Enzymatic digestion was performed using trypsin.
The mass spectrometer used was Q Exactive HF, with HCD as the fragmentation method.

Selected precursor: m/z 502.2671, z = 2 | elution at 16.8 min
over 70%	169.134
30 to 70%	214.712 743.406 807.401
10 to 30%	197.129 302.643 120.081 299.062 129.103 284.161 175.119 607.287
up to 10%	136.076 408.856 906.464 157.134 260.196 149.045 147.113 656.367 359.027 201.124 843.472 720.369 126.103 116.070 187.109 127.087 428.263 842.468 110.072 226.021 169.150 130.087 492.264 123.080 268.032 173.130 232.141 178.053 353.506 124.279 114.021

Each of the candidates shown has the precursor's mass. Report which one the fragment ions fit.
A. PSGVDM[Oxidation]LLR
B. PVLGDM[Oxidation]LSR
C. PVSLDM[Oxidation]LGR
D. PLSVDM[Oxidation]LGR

C, which is PVSLDM[Oxidation]LGR.

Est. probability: 99%
Identified fragments: 169.13 (a2) | 175.12 (y1) | 197.13 (b2) | 232.14 (y2) | 284.16 (b3) | 428.26 (y4-CH4SO) | 492.26 (y4) | 607.29 (y5) | 720.37 (y6) | 743.41 (y7-CH4SO) | 807.40 (y7) | 842.47 (y8-CH4SO) | 906.46 (y8)